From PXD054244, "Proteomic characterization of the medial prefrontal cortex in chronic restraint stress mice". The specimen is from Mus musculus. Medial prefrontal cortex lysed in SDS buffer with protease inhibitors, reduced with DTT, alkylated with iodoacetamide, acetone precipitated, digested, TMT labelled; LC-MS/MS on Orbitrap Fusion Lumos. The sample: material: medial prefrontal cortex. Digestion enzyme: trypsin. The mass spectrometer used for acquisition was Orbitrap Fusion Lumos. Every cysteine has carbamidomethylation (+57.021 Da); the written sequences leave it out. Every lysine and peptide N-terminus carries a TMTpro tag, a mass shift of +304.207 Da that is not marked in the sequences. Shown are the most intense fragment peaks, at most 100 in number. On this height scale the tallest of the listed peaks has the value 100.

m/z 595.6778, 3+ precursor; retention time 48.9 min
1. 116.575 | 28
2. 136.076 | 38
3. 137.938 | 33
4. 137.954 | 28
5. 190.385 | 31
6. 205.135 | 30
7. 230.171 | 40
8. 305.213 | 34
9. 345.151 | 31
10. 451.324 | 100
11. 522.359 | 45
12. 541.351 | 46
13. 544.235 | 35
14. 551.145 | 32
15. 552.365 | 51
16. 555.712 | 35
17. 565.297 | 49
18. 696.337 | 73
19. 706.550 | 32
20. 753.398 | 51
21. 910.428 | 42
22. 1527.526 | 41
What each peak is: y1 at 451.324, y2 at 552.365, b2 at 565.297, b3 at 696.337, b5 at 910.428, whole tag at 305.213
Putative peptide: EMMVDPLLTK [high, 99%]
Mods: only the fixed ones | Elemental formula: C67[13C]14H139N13[15N]4O22S2 | Calculated monoisotopic mass: 1784.0073 Da | Error: +2.4 ppm | Matched intensity: 38% | Bond coverage: 5 of 9 | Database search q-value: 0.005 | Protein match: Probable ATP-dependent RNA helicase DHX35 (Dhx35, A2ACQ1) | Residues: 160-169 | Measured neutral mass: 1784.012 Da